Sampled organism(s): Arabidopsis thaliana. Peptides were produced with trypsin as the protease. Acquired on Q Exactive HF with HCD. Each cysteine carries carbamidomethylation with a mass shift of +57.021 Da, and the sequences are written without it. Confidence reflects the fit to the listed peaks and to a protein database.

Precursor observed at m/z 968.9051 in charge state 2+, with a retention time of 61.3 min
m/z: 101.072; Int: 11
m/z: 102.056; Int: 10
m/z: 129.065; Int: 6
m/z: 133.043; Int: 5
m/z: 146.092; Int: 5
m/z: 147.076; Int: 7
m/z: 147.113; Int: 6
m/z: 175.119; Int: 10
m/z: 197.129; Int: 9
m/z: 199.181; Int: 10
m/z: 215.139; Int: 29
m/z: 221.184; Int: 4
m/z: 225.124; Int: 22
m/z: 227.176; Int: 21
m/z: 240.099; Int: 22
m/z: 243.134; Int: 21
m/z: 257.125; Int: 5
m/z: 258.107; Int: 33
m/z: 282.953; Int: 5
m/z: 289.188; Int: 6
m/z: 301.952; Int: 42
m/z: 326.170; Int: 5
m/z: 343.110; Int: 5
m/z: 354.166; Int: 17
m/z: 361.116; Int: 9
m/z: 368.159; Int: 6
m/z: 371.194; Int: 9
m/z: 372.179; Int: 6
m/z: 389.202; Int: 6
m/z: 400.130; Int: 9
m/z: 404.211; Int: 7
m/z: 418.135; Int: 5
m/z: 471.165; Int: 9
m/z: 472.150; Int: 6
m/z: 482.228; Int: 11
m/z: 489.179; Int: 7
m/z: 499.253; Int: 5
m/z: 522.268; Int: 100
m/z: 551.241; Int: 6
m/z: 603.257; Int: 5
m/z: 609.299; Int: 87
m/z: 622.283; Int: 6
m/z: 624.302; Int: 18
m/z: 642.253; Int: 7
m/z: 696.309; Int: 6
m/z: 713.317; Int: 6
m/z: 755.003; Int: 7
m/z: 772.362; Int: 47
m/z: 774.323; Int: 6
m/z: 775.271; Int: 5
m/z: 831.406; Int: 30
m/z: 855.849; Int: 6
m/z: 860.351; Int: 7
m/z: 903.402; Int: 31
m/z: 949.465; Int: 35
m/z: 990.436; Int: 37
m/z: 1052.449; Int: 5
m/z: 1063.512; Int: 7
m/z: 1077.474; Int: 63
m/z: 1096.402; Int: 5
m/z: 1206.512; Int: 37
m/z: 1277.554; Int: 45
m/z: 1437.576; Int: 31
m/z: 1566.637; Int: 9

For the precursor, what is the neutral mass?
A neutral mass of 1935.796 Da follows from (m/z − 1.00728) × 2.

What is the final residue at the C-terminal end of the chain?
Residue: arginine (R).

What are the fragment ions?
175.119 y1, 522.268 y4, 609.299 y5, 772.362 y6, 903.402 y7, 990.436 y8, 1077.474 y9, 1206.512 y10, 1277.554 y11, 1437.576 y12, 243.134 b2, 372.179 b3, 860.351 b7, 774.323 y13-H2O^2, 225.124 b2-H2O, 354.166 b3-H2O, 482.228 b4-H2O, 642.253 b5-H2O, 102.056 a1, 215.139 a2, 240.099 EQ-H2O internal, 258.107 EQ internal, 343.110 CAE-H2O internal, 361.116 CAE internal, 371.194 LEQ internal, 489.179 EQCA internal, 101.072 imm Q, 133.043 imm C(cam)

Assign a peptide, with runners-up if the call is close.
ELEQCAESSMYSPSYR
Est. probability: 0.99